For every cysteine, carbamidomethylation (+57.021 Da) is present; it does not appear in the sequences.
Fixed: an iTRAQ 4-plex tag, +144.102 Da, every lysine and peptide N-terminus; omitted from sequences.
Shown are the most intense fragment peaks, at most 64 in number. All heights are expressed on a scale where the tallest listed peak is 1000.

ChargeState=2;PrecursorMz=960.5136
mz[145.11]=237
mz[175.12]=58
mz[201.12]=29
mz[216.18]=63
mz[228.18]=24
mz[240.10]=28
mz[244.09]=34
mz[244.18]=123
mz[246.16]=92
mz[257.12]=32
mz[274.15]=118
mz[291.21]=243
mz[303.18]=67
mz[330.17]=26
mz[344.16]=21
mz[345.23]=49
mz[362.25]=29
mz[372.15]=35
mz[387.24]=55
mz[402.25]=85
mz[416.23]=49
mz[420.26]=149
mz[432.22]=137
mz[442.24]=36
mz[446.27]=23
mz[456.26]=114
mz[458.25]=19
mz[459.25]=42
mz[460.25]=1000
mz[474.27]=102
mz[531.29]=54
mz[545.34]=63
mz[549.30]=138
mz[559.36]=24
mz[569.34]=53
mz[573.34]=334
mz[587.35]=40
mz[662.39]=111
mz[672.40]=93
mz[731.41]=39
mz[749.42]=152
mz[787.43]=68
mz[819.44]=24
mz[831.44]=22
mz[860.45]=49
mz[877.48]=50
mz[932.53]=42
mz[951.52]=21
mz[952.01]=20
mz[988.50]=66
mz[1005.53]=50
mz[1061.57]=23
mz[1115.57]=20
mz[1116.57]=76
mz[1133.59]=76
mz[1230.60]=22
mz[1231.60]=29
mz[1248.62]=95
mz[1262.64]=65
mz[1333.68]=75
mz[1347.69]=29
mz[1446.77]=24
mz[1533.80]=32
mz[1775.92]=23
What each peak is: intact tag 145.11, y1+ 175.12, y2+ 246.16, b1+ 274.15, y3+ 303.18, b2+ 387.24, y4+ 432.22, a3+ 446.27, b3-H2O+ 456.26, y7-NH3++ 458.25, b3+ 474.27, y8++ 531.29, a4+ 559.36, b4-H2O+ 569.34, b4+ 587.35, y6+ 819.44, y7+ 932.53, parent-H2O++ 951.52, parent-NH3++ 952.01, b8+ 988.50, y8+ 1061.57, y10+ 1262.64, y11+ 1333.68, y12+ 1446.77, y13+ 1533.80
Candidate: ELSLASNELKDEGAR
Match confidence: confident, 99%
Modifications: only the fixed ones | Chemical formula: C75[13C]6H138N22[15N]2O29 | Error: -4.0 ppm | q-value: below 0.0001 | Taxon: Mus musculus
Probable co-eluting peptide: VTDLVNQQQSLEEK [z=2] - y1+ 291.21, b2+ 345.23, y2+ 420.26, b3+ 460.25, y3+ 549.30, b4+ 573.34, y4+ 662.39, b5+ 672.40, y5+ 749.42, y6+ 877.48, y7+ 1005.53, y8+ 1133.59

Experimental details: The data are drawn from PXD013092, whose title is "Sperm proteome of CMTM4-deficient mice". The sample analysed here came from Mus musculus. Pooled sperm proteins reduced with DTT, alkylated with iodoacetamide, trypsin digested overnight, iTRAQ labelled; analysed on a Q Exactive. Sample details: material: sperm; itraq mix: Cmtm4 knockout and wild type. The sample was digested using trypsin. Instrument | Q Exactive.